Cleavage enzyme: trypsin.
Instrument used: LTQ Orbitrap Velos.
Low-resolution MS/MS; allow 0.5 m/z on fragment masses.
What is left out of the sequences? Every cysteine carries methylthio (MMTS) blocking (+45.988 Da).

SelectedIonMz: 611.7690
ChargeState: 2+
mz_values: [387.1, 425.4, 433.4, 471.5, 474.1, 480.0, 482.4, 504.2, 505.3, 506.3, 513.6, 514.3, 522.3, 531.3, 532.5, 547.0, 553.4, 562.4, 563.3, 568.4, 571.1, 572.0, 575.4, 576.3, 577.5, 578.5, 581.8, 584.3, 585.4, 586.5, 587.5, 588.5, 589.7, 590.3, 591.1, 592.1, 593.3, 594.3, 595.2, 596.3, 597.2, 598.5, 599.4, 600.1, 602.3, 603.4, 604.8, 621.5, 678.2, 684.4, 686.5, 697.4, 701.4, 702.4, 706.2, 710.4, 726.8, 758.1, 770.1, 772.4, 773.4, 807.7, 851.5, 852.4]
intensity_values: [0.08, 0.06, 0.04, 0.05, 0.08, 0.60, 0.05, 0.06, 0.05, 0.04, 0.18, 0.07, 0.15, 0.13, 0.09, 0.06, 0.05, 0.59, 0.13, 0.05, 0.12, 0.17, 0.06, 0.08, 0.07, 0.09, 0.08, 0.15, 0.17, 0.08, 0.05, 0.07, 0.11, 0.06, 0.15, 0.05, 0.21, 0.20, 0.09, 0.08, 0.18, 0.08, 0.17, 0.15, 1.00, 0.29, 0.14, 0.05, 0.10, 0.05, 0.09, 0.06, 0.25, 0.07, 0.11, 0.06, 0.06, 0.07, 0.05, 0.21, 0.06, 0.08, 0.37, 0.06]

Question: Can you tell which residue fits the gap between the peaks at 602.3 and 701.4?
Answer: It works out to 99.1, which fits valine (V) (residue mass 99.1).

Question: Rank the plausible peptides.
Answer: CDGEAVANNRK, 0.99

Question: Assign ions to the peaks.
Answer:
y_5 602.3
y_9^2 480.0
y_5 iso1 603.4
y_6 701.4
y_7 772.4
y_5-17 585.4
y_4 531.3
y_5-17 iso1 586.5
y_6 iso1 702.4
y_4-17 514.3
y_7 iso1 773.4
b_5-18 504.2
y_6-17 684.4

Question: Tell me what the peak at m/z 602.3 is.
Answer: The peak at m/z 602.3 belongs to y_5, i.e. the last 5 residues (ANNRK), charge 1+.

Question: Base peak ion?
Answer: The ion y_5 accounts for m/z 602.3: the last 5 residues (ANNRK), charge 1+.

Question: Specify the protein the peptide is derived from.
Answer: Activator of Hsp90 ATPase AHSA1-like N-terminal domain-containing protein (BEMITA_LOCUS3362, A0A9P0A0Z2), residues 64 to 74.

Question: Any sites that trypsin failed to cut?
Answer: missed=1; after R10.